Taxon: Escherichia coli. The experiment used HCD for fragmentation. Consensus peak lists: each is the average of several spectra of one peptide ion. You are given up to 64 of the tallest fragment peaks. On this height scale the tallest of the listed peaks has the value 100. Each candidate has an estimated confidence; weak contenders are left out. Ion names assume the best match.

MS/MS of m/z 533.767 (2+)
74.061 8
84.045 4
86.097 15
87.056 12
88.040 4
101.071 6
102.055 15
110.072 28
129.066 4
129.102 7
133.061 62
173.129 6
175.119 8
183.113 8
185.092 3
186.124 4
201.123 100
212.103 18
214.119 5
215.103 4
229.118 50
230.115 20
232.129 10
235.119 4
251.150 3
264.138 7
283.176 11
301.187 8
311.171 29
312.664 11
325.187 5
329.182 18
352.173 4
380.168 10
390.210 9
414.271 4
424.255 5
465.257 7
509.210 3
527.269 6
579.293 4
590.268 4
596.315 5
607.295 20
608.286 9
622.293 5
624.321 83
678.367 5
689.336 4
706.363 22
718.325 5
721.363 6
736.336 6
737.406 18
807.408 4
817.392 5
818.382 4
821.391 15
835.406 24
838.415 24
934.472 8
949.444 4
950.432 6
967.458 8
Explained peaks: y1 +N at 133.061, y2 +V at 232.129, y5 +HLN at 596.315, y8 +GGQ at 838.415, y9 +E at 967.458, b2 +VE at 229.118, b7 at 721.363, b8 +N at 835.406, b9 +V at 934.472, y2-H2O at 214.119, y2-NH3 at 215.103, y5-NH3 at 579.293, y8-NH3 at 821.391, y9-H2O at 949.444, y9-NH3 at 950.432, b6-H2O at 590.268, b8-H2O at 817.392, b8-NH3 at 818.382, a2 at 201.123, a8 at 807.408, internal HL at 251.150, internal GGQH at 380.168, immonium E-H2O at 84.045, immonium L/I at 86.097, immonium N at 87.056, immonium Q at 101.071, immonium E at 102.055, immonium H at 110.072
Match: VEGGQHLNVN (0.99)
PTMs: none
Elemental formula: C44H71N15O16
Monoisotopic mass: 1065.5203 Da
Backbone bonds with an ion: 6 of 9